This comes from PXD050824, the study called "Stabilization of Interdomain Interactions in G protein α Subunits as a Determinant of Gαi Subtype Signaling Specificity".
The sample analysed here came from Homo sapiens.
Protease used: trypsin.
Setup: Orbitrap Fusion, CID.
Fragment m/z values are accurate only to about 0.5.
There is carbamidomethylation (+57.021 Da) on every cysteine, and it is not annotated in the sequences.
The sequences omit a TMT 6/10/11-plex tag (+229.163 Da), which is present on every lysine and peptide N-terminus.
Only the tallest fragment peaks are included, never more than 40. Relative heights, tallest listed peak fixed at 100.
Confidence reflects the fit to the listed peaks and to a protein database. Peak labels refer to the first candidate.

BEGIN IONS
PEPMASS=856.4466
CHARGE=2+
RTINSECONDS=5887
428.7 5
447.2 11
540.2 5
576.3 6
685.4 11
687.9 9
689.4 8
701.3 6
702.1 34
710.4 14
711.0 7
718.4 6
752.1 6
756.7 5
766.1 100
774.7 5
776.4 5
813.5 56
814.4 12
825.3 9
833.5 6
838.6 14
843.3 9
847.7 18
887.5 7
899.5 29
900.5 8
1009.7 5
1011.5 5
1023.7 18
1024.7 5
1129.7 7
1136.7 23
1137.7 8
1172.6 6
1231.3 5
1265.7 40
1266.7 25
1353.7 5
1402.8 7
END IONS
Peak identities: 447.2 [y3 +HQY]; 576.3 [y4 +E]; 689.4 [y5 +L]; 899.5 [y7 +PL]; 1266.7 [y11]; 1353.7 [y12 +S]; 685.4 [b5]; 813.5 [b6 +Q]; 1023.7 [b8 +PL]; 1136.7 [b9 +L]; 1265.7 [b10 +E]; 1402.8 [b11 +H]; 702.1 [b11++]; 766.1 [b12++ +Q]; 847.7 [p-H2O++]; 814.4 [b6 isotope]; 900.5 [y7 isotope]; 1024.7 [b8 isotope]; 1137.7 [b9 isotope]
Top candidate: ESPAAQPLLEHQY (confidence 99%)
Matched intensity: 75%; Bond coverage: 9 of 12; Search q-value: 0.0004; From protein: Pecanex-like protein 3 (PCNX3, Q9H6A9); Protein positions: 2022-2034; Species: Homo sapiens; Observed mass: 1710.879 Da; Order taken from the database: P3-A5, P7-L8